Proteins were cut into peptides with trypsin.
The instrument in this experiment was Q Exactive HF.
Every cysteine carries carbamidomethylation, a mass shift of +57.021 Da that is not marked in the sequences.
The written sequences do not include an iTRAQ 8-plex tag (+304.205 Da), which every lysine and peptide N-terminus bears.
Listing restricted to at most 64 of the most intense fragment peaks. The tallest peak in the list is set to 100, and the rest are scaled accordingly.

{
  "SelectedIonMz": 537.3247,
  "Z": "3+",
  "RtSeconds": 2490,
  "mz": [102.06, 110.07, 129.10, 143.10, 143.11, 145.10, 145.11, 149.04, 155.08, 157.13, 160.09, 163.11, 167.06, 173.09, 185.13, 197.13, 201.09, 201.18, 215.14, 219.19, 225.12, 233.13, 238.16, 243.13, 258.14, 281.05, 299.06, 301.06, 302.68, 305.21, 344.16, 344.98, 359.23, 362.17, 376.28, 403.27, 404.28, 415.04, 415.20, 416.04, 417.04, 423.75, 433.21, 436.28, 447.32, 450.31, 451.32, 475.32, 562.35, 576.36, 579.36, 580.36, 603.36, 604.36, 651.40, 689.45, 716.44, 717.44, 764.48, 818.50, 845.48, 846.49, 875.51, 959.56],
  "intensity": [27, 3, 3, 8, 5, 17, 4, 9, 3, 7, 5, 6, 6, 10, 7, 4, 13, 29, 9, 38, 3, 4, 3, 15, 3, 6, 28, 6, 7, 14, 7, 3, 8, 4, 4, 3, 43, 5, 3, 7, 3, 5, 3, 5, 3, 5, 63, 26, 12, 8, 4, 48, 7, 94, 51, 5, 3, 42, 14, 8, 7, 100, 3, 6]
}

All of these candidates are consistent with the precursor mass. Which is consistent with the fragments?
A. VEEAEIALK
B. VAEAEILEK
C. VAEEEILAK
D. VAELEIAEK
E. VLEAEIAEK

D: VAELEIAEK.

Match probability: 99%
Fragment ions:
451.32 → y1
580.36 → y2
651.40 → y3
764.48 → y4
404.28 → b1
475.32 → b2
604.36 → b3
717.44 → b4
846.49 → b5
959.56 → b6
562.35 → y2-18
875.51 → y5-18
376.28 → a1
447.32 → a2
576.36 → a3
689.45 → a4
157.13 → internal IA-28
173.09 → internal AE-28
185.13 → internal IA
201.09 → internal AE
215.14 → internal EL-28
225.12 → internal EL-18
243.13 → internal EL
102.06 → imm E
305.21 → cleaved tag